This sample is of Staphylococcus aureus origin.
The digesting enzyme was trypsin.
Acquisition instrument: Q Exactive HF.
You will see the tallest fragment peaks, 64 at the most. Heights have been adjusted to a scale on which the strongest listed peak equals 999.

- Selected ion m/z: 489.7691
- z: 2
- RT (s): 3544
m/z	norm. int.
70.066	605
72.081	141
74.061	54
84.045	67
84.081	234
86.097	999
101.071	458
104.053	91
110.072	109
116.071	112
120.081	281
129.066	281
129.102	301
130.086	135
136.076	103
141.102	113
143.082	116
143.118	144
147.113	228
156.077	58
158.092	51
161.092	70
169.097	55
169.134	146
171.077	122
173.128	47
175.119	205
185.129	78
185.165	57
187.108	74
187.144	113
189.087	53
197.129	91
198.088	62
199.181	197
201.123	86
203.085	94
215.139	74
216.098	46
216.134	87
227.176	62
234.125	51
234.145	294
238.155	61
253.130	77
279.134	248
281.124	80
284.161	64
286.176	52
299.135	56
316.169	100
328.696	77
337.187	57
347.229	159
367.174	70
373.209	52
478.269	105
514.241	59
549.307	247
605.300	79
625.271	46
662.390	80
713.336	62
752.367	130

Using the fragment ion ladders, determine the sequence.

For precursor m/z 489.7691 and charge 2+: neutral mass 977.524 Da.

From the C-terminus, the y series, with water plus one proton (19.018) as its origin:
y1 147.113: +128.095 = K
y2 234.145: +87.032 = S
y3 347.229: +113.084 = L/I
y4 478.269: +131.040 = M
y5 549.307: +71.038 = A
y6 662.390: +113.083 = L/I
From the last y ion up to MH+: 316.14 = a gap (could be C(+57.02) + R, in either order)

b ions, from the N-terminus, starting at a proton (1.007):
b ion 129.066: +128.059 = a gap (could be Q, or A + G, in either order)
b ion 216.098: +87.032 = S

Between the cleavages of b 216.098 and y 662.390, by the precursor mass: 101.05 = T

The steps fix [128.059 Da]STLAMLSK, where a mass stands for residues that they leave open. L stands for leucine or isoleucine, which have the same mass.

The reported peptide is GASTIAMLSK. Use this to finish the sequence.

- GA: calculated 128.059, observed 128.059
The peptide's calculated mass is 977.522 Da.

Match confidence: confident
Peak annotations:
ion	m/z
immonium T	74.06
immonium K-NH3	84.08
immonium L/I	86.10
a2	101.07
immonium M	104.05
b2	129.07
y1-H2O	129.10
y1-NH3	130.09
y1	147.11
b3-H2O	198.09
b3	216.10
y2-H2O	216.13
y2	234.15
int TIA	286.18
b4-H2O	299.14
int IAM	316.17
y3	347.23
int ASTI	373.21
y4	478.27
y5	549.31
y6	662.39